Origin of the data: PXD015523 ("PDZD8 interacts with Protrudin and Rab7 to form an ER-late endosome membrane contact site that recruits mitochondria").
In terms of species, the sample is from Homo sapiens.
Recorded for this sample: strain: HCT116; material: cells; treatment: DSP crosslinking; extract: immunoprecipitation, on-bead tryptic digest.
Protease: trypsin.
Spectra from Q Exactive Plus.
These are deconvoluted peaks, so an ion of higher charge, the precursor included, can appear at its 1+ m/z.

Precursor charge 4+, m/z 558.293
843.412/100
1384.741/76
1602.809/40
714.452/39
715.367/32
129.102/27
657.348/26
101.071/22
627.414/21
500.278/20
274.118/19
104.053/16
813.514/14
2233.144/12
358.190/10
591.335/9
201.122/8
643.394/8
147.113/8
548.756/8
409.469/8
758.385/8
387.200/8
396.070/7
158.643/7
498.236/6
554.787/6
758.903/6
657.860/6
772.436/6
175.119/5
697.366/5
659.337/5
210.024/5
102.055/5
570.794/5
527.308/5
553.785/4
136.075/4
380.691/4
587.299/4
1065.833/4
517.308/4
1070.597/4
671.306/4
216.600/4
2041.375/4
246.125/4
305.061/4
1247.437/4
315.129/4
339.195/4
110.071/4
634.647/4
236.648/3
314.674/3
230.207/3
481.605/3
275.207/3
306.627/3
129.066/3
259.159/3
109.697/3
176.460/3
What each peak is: 1384.741 y13, 1602.809 y15, 714.452 y7, 715.367 b6, 129.102 y1-H2O, 657.348 y12^2, 101.071 imm. Q, 627.414 y6, 500.278 b4, 104.053 imm. M, 813.514 y8, 358.190 b6^2, 591.335 y11-NH3^2, 147.113 y1, 758.385 y14^2, 387.200 b3, 697.366 b6-H2O, 102.055 imm. E, 527.308 y10-NH3^2, 553.785 parent-H2O^4, 315.129 int ADQ, 314.674 b5^2, 275.207 y2
Peptide call: TRELQSMADQEQVSPAAIKK 0.99
Modifications: none | Elemental formula: C93H160N28O33S | Matched intensity: 57% | Protein: Pyrroline-5-carboxylate reductase 1, mitochondrial (PYCR1, P32322) | Position in protein: 265-284 | Organism: Homo sapiens | Observed mass: 2229.143 Da